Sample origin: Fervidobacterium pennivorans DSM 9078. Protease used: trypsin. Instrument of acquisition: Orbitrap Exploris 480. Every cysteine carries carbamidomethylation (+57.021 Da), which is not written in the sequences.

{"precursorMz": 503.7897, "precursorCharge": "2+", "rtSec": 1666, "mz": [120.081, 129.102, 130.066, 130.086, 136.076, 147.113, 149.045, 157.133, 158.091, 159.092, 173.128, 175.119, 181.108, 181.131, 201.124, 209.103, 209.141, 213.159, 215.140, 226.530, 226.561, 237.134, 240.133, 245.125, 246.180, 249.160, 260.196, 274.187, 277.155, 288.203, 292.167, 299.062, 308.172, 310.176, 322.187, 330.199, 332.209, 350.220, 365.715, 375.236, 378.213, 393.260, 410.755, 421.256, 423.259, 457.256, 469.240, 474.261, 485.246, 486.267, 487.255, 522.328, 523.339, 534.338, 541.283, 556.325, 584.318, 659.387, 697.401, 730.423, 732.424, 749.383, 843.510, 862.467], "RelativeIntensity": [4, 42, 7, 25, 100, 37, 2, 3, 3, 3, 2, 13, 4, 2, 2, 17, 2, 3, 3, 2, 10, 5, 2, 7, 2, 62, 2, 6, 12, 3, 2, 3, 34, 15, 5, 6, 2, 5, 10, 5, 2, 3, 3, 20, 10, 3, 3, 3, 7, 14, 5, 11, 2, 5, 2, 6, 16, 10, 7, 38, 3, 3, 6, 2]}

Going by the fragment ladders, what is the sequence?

Precursor m/z = 503.7897, charge = 2+, neutral mass = 1005.565 Da.

The y-ion series, read from the C-terminus, with a start of 19.018 (water plus a proton):
y1 147.113: +128.095 = K
y2 310.176: +163.063 = Y
y3 423.259: +113.083 = L/I
y4 522.328: +99.069 = V
y5 659.387: +137.059 = H
y6 730.423: +71.036 = A
y7 843.510: +113.087 = L/I
Between the last y ion and the whole peptide (MH+): 163.06 = Y

b series, read from the N-terminus, beginning at a proton (1.007):
b2 277.155: +276.148 = maybe L/I + Y; order not shown
b4 485.246: +208.091 = maybe A + H; order not shown
b5 584.318: +99.072 = V
b6 697.401: +113.083 = L/I
Gap from the last b ion to MH+ - H2O: 291.16 = maybe K + Y; order not shown

Peptide matched to the spectrum: YIAHVIYK, computed mass 1005.565 Da. Note that the steps do not separate L from I.

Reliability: 99%
Fragment matches: y1-H2O = 129.102, y1-NH3 = 130.086, immonium Y = 136.076, y1 = 147.113, int AH-CO = 181.108, int AH = 209.103, int HV-CO = 209.141, int VI = 213.159, int HV = 237.134, a2 = 249.160, b2 = 277.155, y2-H2O = 292.167, int AHV = 308.172, y2 = 310.176, int IAH = 322.187, y5^2+ = 330.199, int HVI = 350.220, y6^2+ = 365.715, int IAHV = 421.256, y3 = 423.259, a4 = 457.256, b4 = 485.246, y4 = 522.328, a5 = 556.325, b5 = 584.318, y5 = 659.387, b6 = 697.401, y6 = 730.423, y7 = 843.510